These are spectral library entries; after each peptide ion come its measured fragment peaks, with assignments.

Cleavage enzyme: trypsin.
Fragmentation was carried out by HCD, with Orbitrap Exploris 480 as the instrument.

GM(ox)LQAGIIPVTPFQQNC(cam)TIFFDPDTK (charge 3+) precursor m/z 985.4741
460.24   100 [y4+]
759.35   93
1211.58   59
887.44   58
800.43   57 [b8+]
869.41   52 [y7+]
865.43   42
687.34   37 [b7+]
741.34   36
1025.58   34
1124.62   33
886.41   33
575.27   32 [y5+]
1136.53   32
660.28   32
343.21   31
1084.52   30
936.48   29
423.30   26 [IIPV internal]
248.16   26 [y2+]
722.34   26 [y6+]
272.17   25
736.41   24
1078.01   24 [y18++]
811.38   24
1007.51   24
298.18   24 [PVT internal]
929.43   24 [y15++]
197.13   23
1302.62   23
723.33   22
357.18   21
642.28   19
682.34   19
864.46   19
937.47   18
540.26   18
242.15   18 [AGI internal]
527.33   18
1357.61   18 [y11+]
324.23   17 [IIP internal]
201.09   17
1243.57   17 [y10+]
670.32   16 [b7-NH3+]
772.43   16 [a8+]
205.06   16 [b2+]
187.07   14
731.34   14
694.35   14
685.35   14
611.30   14
318.15   14 [b3+]
1430.73   14
1485.65   14 [y12+]
1859.83   14
990.44   14
286.14   14
1059.52   13
1083.52   13 [y9+]
514.25   13
355.23   13 [AGII internal]
147.11   12 [y1+]
201.12   12
1398.61   12
Match probability: 0.90

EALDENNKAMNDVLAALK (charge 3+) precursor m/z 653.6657
129.10   100 [y1-H2O+]
201.09   98 [b2+]
1045.57   96 [y10+]
173.09   93 [a2+]
843.49   80 [y8+]
823.41   78 [y15++]
515.35   71 [y5+]
104.05   60 [immonium M]
974.53   54 [y9+]
147.11   53 [y1+]
120.08   49
915.52   48
1044.57   48
183.08   48 [b2-H2O+]
402.27   47 [y4+]
967.44   44 [b9-H2O+]
155.08   42
102.05   41 [a1+]
234.12   41
879.95   41 [y16++]
765.90   41 [y14++]
136.08   39
614.42   36 [y6+]
411.19   35 [b4-H2O+]
331.23   35 [y3+]
745.43   34
729.45   33 [y7+]
229.12   33 [LD internal]
296.16   31 [b3-H2O+]
260.20   29 [y2+]
786.38   29
249.12   29
761.36   26
159.09   25
245.08   25 [DE internal]
814.90   24
701.38   24 [y13++]
972.46   24
262.12   23
201.12   22 [LD-CO internal]
632.34   21
261.16   20
958.49   20
660.31   20
157.13   19
130.09   18 [y1-NH3+]
221.13   18
365.18   18
268.17   18
110.07   17
1149.60   16
644.35   16
957.48   16
233.16   16
916.51   15
672.30   15
159.08   15
949.44   15
874.44   14
757.39   14 [y14-NH3++]
199.18   14
946.50   14
756.90   13 [y14-H2O++]
587.33   13 [y11++]
Match probability: 0.99

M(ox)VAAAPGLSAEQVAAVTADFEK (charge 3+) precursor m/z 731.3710
951.48   100 [y9+]
880.44   53 [y8+]
710.33   43 [y6+]
460.22   42 [b5+]
809.40   33 [y7+]
120.08   32 [immonium F]
1050.55   32 [y10+]
219.12   28 [a2+]
136.08   28
727.38   25 [b8+]
247.11   24 [b2+]
585.28   24
389.18   22 [b4+]
683.33   21
609.29   20 [y5+]
955.56   20
782.40   19
318.15   18 [b3+]
147.11   17 [y1+]
1142.54   17 [b12+]
101.07   16 [immonium Q]
434.22   16
1133.60   16
1178.61   16 [y11+]
814.42   16 [b9+]
538.25   15 [y4+]
890.50   15
875.45   15
102.06   14 [immonium E]
258.11   14 [EQ internal]
288.12   14 [SAE internal]
1037.50   14
159.09   14
1015.50   14
423.23   14 [y3+]
555.27   13 [PGLSAE internal]
614.30   11 [b7+]
398.70   11
171.11   11 [VA internal]
129.10   11 [y1-H2O+]
201.09   11 [AE internal]
885.45   11 [b10+]
175.12   11
796.41   11 [b9-H2O+]
104.05   10 [immonium M]
621.31   10
215.14   10
1019.52   10
607.28   10
240.10   10 [EQ-H2O internal]
414.27   10
143.12   9 [VA-CO internal]
507.75   9
1014.49   9 [b11+]
874.45   9
632.32   9
924.47   9
975.00   8
242.15   8 [VAA internal]
1161.58   8 [y11-NH3+]
853.44   8
956.55   8
217.08   8
396.22   8 [b5-CH4SO+]
Match probability: 0.99